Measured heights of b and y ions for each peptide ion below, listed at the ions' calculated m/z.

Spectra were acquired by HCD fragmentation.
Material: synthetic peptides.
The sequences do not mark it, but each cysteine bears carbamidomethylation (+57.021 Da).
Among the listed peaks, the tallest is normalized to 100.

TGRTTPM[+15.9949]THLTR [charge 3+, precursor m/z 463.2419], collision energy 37
158.092 5 b3++
159.076 3 b2
175.119 30 y1
259.140 13 b5++
263.658 59 y4++
276.167 35 y2
307.666 23 b6++
314.182 12 y5++
315.178 9 b3
381.184 5 b7++
389.251 100 y3
416.225 8 b4
436.226 15 y7++
486.750 2 y8++
517.273 63 b5
526.310 66 y4
627.357 43 y5
761.361 7 b7
774.393 2 y6
862.409 4 b8
871.445 2 y7

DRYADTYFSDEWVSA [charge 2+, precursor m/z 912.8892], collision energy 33
177.087 24 y2
272.135 3 b2
276.155 6 y3
435.199 1 b3
443.190 3 b7++
462.235 1 y4
506.236 7 b4
516.725 4 b8++
560.241 2 b9++
617.754 2 b10++
621.263 29 b5
682.276 3 b11++
722.310 13 b6
775.315 19 b12++
824.849 3 b13++
868.365 2 b14++
885.374 37 b7
1032.442 27 b8
1119.474 13 b9
1234.501 37 b10
1363.544 100 b11
1549.623 20 b12
1648.691 3 b13

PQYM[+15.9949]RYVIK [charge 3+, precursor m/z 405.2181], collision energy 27
147.113 83 y1
226.119 49 b2
260.197 23 y2
346.663 11 b5++
389.182 6 b3
413.236 6 y6++
428.195 63 b6++
477.729 100 b7++
494.768 71 y7++
522.329 6 y4
534.271 17 b8++
558.797 77 y8++
855.382 6 b6
954.450 20 b7

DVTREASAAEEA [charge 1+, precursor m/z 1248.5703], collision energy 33
215.103 10 b2
316.150 6 b3
419.177 4 y4
472.251 27 b4
601.294 21 b5
672.331 9 b6
759.363 7 b7
830.400 11 b8
901.437 10 b9
933.427 9 y9
1030.480 42 b10
1034.475 10 y10
1133.543 100 y11
1159.523 45 b11

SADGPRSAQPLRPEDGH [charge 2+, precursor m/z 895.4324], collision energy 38
156.077 32 y1
159.076 11 b2
213.098 21 y2
274.103 5 b3
328.125 15 y3
331.125 2 b4
435.707 4 b9++
457.168 4 y4
484.233 1 b10++
554.221 34 y5
584.279 8 b6
618.826 16 b12++
667.352 2 b13++
671.311 3 b7
681.847 7 y12++
710.322 6 y6
730.374 2 y13++
731.873 9 b14++
742.348 6 b8
758.884 100 y14++
789.387 60 b15++
816.398 2 y15++
817.898 6 b16++
823.406 1 y7
870.406 26 b9
920.458 28 y8
1048.517 6 y9
1080.543 5 b11
1119.554 8 y10
1206.586 13 y11
1362.687 2 y12

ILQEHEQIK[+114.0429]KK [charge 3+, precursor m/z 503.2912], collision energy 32
147.113 6 y1
227.175 12 b2
275.208 5 y2
512.799 22 y7++
517.346 10 y3
577.320 15 y8++
641.349 52 y9++
697.891 100 y10++
887.531 7 y6
1024.590 11 y7

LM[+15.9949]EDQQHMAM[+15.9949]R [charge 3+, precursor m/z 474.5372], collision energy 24
175.119 3 y1
261.127 15 b2
322.154 1 y2
331.149 5 y5++
390.169 2 b3
393.191 9 y3
395.178 2 y6++
449.690 3 b7++
459.208 8 y7++
505.196 3 b4
516.721 15 y8++
524.232 13 y4
581.242 100 y9++
633.255 1 b5
654.760 79 y10++
661.291 8 y5
761.313 1 b6
789.349 3 y6